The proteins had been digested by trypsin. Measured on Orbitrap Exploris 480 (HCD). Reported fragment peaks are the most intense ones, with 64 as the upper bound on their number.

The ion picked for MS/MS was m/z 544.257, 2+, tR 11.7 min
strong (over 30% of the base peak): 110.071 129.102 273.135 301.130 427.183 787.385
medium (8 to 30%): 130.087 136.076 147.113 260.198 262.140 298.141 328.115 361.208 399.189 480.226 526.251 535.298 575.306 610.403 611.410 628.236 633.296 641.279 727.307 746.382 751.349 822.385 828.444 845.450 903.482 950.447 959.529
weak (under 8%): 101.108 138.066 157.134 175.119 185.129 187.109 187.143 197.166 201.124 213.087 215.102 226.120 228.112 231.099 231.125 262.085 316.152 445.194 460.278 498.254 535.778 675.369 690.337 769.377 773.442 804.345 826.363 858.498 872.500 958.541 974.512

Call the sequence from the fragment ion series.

The precursor, m/z 544.257 with charge state 2+, has neutral mass 1086.499 Da.

The y ladder begins at 19.018 (water plus a proton) and is read from the C-terminus:
y1 147.113: +128.095 = K
y2 262.140: +115.027 = D
y3 361.208: +99.068 = V
y4 460.278: +99.070 = V
y5 575.306: +115.028 = D
y6 690.337: +115.031 = D
y7 787.385: +97.048 = P
y8 950.447: +163.062 = Y
From the last y ion to the intact peptide (MH+): 137.06 = H

The b series is read from the N-terminus and starts from a proton (1.007):
b2 301.130: +300.123 = a gap (could be H + Y, or N + W, in either order)
b? 628.236: +327.106 = an unread stretch
b? 727.307: +99.071 = V
Delta mass, final b ion to full peptide (MH+ minus water): 342.19 = a gap (could be R + W, in either order)

Record: peptide HYPDDVVDK, matched; mass 1086.498 Da, calculated.

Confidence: 0.99
Identified fragments: 787.385 y7 | 301.130 b2 | 273.135 a2 | 129.102 y1-H2O | 110.071 Imm-H | 427.183 int PDDV | 147.113 y1 | 262.140 y2 | 950.447 y8 | 727.307 b6 | 526.251 int PDDVV | 328.115 int PDD | 361.208 y3 | 641.279 int PDDVVD | 628.236 b5 | 130.087 y1-NH3 | 575.306 y5 | 136.076 Imm-Y | 460.278 y4 | 215.102 int DV | 213.087 int PD | 690.337 y6 | 101.108 Imm-K | 769.377 y7-H2O | 187.109 int DV-CO